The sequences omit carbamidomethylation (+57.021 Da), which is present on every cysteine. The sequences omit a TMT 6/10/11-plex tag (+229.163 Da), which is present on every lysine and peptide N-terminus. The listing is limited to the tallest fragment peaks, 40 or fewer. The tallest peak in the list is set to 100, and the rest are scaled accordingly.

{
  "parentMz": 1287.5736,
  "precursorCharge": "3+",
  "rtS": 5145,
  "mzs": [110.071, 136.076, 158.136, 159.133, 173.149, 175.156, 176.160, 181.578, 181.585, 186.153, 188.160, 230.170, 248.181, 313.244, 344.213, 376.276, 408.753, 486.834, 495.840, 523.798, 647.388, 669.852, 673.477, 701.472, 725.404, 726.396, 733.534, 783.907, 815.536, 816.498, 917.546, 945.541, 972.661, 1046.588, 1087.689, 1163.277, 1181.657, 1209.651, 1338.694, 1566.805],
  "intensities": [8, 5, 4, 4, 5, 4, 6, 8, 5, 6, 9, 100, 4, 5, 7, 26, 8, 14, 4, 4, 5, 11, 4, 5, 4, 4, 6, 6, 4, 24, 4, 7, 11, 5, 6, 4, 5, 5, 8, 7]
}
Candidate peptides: {"NKDETYEIDS(+79.97)T(+79.97)VENDS(+79.97)HDGS(+79.97)LKK": "90%"}
Theoretical neutral mass: 3859.7056 Da; Precursor mass error: -1.7 ppm; Intensity explained: 78%; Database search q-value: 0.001; Species: Plasmodium falciparum; Precursor neutral mass: 3859.699 Da; Residues the ladder does not order: S10-L21
Assignments:
230.17	cleaved tag
376.28	y1
816.50	b3
486.83	y5-98(2+)
972.66	y5-98
669.85	b7(2+)
408.75	b3(2+)
1338.69	b7
110.07	imm(H)
1566.81	b9
344.21	b1
945.54	b4
783.91	b9(2+)
1087.69	y6-98
733.53	y2
1181.66	a6
701.47	b2
1046.59	b5
136.08	imm(Y)
1209.65	b6
673.48	a2
917.55	a4
726.40	b8(2+)
523.80	b5(2+)

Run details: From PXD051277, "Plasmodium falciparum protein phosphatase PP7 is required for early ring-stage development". The sample analysed here came from Plasmodium falciparum 3D7. Sample conditions: strain: 3D7 DiCre PP7-HA:loxP; material: schizonts (saponin-lysed parasite pellet); medium: RPMI 1640 with Albumax II in human erythrocytes; extract: SMOAC phosphopeptide enrichment, basic reversed-phase fractionation; tmt channels: vehicle (DMSO) vs rapamycin-induced PP7 disruption, 5 each; fraction: fraction 4. The peptides result from digestion with trypsin. Instrument = Orbitrap Eclipse; fragmentation = HCD.